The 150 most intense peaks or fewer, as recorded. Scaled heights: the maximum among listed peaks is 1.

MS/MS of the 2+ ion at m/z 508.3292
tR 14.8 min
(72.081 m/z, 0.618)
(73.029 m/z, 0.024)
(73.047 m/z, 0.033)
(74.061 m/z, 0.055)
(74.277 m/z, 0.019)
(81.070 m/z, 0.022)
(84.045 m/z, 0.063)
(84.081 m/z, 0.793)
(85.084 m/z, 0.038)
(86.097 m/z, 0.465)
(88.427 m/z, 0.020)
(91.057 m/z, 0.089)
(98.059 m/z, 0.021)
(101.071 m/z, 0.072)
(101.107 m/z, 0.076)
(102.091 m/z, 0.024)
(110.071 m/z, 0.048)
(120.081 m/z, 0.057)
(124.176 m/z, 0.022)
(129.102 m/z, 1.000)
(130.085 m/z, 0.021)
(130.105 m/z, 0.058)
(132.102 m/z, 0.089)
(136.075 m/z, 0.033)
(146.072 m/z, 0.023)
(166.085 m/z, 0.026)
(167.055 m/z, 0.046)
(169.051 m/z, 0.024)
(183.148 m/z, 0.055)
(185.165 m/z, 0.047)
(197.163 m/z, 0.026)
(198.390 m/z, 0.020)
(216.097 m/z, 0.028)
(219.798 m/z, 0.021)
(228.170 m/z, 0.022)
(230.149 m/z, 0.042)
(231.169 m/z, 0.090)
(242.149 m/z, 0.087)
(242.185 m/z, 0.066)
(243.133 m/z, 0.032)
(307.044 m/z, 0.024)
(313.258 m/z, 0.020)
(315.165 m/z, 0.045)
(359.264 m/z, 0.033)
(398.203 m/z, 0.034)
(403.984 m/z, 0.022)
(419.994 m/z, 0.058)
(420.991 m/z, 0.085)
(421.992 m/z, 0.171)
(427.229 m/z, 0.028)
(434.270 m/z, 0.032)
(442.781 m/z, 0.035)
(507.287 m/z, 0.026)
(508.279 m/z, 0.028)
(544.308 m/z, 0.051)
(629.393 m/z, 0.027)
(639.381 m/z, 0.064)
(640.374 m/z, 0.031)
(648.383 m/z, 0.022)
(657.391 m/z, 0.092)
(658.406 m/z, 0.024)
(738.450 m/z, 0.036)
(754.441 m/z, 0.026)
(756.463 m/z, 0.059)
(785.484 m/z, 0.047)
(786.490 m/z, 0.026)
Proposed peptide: KTNTVLKVL, 0.95; or KKTEGLVKL, 0.05
Different peptides fit this precursor.
Modifications: none | Precursor mass error: +0.1 ppm | Bonds covered: 5 of 8 | Protein: Sortilin-related receptor (SORL1, Q92673) | Organism: Homo sapiens | Measured neutral mass: 1014.644 Da
Ion assignments under the best match:
72.081: V immonium
74.061: T immonium
84.081: K-NH3 immonium
85.084: K-NH3 immonium 13C
86.097: L/I immonium
101.107: a1
132.102: y1
230.149: b2
231.169: y2
315.165: internal NTV
359.264: y3
427.229: b4-H2O
434.270: b8-NH3++
442.781: b8++
544.308: b5
629.393: a6
639.381: b6-H2O
657.391: b6
785.484: b7
786.490: b7 13C

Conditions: Derived from Homo sapiens. The sample: material: kidney tumour tissue; clinical group: renal cell carcinoma; extract: HLA class I immunopeptides (W6/32 immunoprecipitation); fraction: 3. Digestion protocol: none (no protease). The mass spectrometer used for acquisition was Q Exactive HF.